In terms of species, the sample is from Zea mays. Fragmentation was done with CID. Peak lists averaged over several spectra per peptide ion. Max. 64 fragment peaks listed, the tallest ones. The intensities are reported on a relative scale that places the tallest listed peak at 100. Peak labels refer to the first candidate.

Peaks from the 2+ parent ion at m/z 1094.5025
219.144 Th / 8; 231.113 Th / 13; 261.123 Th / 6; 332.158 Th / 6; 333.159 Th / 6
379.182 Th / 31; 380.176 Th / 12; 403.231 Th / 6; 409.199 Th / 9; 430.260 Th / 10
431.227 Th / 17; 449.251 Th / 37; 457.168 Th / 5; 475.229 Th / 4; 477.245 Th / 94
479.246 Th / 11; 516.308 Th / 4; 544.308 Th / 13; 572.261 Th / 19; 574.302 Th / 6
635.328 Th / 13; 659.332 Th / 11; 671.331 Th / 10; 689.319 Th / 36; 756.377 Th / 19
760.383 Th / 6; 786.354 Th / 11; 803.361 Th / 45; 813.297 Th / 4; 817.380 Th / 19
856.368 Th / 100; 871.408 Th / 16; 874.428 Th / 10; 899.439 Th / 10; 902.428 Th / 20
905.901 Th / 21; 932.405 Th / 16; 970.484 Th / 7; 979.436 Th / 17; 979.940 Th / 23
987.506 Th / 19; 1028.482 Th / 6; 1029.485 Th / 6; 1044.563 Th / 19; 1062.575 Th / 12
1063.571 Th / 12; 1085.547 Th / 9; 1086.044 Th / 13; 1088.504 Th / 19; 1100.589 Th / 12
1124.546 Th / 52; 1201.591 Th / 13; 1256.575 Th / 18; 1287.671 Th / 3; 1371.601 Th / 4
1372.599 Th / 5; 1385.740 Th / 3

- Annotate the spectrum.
  b2 231.113 | y3 409.199 | a4 449.251 | b4 477.245 | y4 572.261 | b5 574.302 | y5 671.331 | b6 689.319 | y6 786.354 | b8 817.380 | y15++ 856.368 | y7 899.439 | y16++ 905.901 | b9 932.405 | y17++ 979.436 | y17++ isotope 979.940 | y8 1028.482 | y8 isotope 1029.485 | y10 1256.575 | y11 1371.601 | y11 isotope 1372.599

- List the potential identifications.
  MVFVPDGADPMELDVYDFK
Est. probability: 99%
Competing matches: nothing close